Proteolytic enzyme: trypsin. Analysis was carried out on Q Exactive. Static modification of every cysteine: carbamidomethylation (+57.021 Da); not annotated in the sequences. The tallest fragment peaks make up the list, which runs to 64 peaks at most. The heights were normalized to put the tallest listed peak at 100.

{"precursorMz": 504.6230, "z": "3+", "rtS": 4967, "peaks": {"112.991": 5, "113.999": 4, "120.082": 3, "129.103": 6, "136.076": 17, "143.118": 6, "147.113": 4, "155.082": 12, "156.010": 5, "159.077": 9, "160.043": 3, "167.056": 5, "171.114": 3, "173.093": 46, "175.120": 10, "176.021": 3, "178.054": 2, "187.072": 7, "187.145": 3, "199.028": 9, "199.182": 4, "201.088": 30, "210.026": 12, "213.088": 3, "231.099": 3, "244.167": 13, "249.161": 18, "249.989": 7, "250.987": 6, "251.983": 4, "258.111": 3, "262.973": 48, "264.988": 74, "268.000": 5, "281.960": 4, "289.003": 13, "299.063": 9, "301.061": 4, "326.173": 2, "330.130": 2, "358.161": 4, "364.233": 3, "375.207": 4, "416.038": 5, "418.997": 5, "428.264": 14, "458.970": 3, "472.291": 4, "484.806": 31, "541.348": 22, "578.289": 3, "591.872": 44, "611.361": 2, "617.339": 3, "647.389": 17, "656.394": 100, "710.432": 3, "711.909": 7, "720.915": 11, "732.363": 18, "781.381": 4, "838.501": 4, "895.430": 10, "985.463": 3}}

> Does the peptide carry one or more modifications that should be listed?
No, none to report.

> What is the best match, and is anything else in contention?
* AEETLLQVRPSIR	99%

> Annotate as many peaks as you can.
y11++ at 656.394; a2 at 173.093; y10++ at 591.872; y8++ at 484.806; b2 at 201.088; y9++ at 541.348; y11-H2O++ at 647.389; y7++ at 428.264; y12++ at 720.915; y1 at 175.120; y12-H2O++ at 711.909; y4 at 472.291; y7-NH3 at 838.501; int ET at 231.099; y6-NH3 at 710.432; y6++ at 364.233; int ET-H2O at 213.088; y5-NH3 at 611.361; b3 at 330.130

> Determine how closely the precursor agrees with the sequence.
Theoretical m/z = 504.6229, thus error = +0.3 ppm.